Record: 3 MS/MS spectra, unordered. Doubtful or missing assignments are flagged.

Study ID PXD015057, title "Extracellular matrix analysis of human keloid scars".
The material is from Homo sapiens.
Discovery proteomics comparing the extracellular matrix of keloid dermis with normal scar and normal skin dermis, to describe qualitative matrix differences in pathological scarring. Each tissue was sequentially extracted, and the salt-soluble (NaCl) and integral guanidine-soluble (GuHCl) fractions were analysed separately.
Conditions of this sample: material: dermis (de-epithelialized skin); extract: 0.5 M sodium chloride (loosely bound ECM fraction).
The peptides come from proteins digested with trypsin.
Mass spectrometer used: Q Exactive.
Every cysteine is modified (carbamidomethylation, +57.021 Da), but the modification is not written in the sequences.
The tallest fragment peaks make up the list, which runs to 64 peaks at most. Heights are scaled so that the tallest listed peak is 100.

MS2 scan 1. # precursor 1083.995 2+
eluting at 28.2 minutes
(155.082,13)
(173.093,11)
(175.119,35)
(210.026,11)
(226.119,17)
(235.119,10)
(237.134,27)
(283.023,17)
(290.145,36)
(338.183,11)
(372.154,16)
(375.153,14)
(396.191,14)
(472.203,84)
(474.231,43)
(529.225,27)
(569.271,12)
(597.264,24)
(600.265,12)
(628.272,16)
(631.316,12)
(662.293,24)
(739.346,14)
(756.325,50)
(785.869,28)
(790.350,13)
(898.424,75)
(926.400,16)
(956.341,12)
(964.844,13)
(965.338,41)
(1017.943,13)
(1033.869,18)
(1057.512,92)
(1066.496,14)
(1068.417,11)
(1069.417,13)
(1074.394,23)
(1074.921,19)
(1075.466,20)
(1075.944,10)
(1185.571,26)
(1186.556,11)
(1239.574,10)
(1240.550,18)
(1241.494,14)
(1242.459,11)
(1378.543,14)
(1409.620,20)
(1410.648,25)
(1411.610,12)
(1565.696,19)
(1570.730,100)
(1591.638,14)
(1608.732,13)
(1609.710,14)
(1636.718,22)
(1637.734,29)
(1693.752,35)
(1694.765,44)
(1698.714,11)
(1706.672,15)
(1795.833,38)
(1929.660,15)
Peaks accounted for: y1 = 175.119; int GAP = 226.119; b5 = 372.154; int PGAP[Oxidation]G = 396.191; y4 = 474.231; a8 = 569.271; b8 = 597.264; y6 = 662.293; y16++ = 785.869; y7 = 790.350; y19++ = 898.424; y10 = 1057.512; y12 = 1185.571; y16 = 1570.730; b20 = 1693.752; b20 M+1 = 1694.765; y19 = 1795.833
Peptide: GDAGAPGAP[Oxidation]GSQGAPGLQGMP[Oxidation]GER, 35%; alternatively something unlisted, 65%
Precursor neutral mass: 2165.975 Da

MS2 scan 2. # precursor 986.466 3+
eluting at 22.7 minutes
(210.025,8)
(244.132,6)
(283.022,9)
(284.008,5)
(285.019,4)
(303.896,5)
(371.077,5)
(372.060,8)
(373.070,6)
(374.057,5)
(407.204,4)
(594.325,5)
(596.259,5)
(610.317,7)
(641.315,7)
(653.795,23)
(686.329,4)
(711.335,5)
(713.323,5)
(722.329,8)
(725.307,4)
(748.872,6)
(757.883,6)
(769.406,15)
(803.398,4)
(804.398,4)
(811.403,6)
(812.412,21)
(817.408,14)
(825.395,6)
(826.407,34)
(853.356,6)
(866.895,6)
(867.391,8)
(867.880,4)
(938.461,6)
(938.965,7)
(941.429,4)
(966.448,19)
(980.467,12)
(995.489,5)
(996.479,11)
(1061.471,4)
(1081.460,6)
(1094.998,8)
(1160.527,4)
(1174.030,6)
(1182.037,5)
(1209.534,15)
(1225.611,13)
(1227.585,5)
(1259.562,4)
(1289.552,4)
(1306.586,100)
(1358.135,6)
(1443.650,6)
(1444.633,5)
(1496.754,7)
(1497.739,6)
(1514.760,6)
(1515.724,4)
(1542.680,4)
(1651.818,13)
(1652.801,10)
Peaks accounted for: b3 = 407.204; y4 = 596.259; b5 = 641.315; y11++ = 653.795; y12-H2O++ = 713.323; y12++ = 722.329; y5 = 725.307; b6 = 769.406; b14++ = 825.395; y6 = 853.356; y15++ = 866.895; y15++ M+1 = 867.391; y7 = 966.448; b8 = 995.489; y8 = 1081.460; y10 = 1209.534; y11-NH3 = 1289.552; y11 = 1306.586; y12 = 1443.650
Peptide: SRYPHKPEIN[Deamidated]STTHPGADLQENFCR selected as M+2, 85%; alternatively something unlisted, 15%
Bond coverage: 13 of 24; Precursor neutral mass: 2956.376 Da (M+2 peak)

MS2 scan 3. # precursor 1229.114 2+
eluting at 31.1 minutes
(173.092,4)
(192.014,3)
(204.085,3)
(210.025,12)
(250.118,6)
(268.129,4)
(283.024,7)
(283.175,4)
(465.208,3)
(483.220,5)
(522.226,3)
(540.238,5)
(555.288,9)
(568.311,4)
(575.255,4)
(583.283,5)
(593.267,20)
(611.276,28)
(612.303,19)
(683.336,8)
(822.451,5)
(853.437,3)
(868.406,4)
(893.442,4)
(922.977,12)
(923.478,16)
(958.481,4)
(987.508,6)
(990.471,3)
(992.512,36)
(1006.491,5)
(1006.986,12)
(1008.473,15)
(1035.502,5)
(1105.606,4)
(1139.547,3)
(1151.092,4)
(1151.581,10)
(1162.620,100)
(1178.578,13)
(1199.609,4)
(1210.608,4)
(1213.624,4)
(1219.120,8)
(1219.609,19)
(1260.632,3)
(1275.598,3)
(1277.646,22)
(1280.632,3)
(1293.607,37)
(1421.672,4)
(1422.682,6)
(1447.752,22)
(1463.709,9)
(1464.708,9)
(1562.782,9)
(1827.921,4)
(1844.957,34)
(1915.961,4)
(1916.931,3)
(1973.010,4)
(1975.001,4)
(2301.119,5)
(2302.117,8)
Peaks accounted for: y5 = 555.288; y6 = 612.303; b21++ = 923.478; b11 = 992.512; y11 = 1035.502; y17 = 1562.782; b21-H2O = 1827.921
Peptide: GARGPTGKP[Oxidation]GPKGTSGGDGPPGPPGER, 25%; alternatively GARGP[Oxidation]TGKPGPKGTSGGDGPPGPPGER, 15%; alternatively something unlisted, 60%
Precursor neutral mass: 2456.213 Da